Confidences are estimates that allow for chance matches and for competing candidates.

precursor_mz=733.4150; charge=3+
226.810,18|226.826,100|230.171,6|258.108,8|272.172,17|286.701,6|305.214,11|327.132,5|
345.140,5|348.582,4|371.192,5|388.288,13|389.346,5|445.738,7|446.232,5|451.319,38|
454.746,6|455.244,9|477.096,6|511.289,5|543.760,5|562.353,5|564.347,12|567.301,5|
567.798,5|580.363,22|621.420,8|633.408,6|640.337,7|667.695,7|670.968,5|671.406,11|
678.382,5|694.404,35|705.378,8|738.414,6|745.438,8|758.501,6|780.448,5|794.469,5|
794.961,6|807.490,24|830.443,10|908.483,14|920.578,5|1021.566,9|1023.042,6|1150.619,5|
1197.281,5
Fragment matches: 451.319 -> y1 | 580.363 -> y2 | 694.404 -> y3 | 807.490 -> y4 | 920.578 -> y5 | 564.347 -> b2 | 678.382 -> b3 | 908.483 -> b5 | 454.746 -> b5++ | 1021.566 -> b6 | 511.289 -> b6++ | 1150.619 -> b7 | 562.353 -> y2-H2O | 445.738 -> b5-H2O++ | 446.232 -> b5-NH3++ | 567.301 -> b7-NH3++ | 327.132 -> NTE-H2O internal | 345.140 -> NTE internal | 371.192 -> LEQ internal | 305.214 -> tag ion | 567.798 -> b7-NH3++ isotope
What it could be: {"MK(tmtpro)NTELEQLINEK(tmtpro)": 0.99}
Precursor error: -1.9 ppm | Explained intensity: 43% | Bonds covered: 10 of 12 | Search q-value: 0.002 | Measured neutral mass: 2197.223 Da

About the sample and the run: Cleaved with trypsin. These spectra were measured on Orbitrap Fusion Lumos.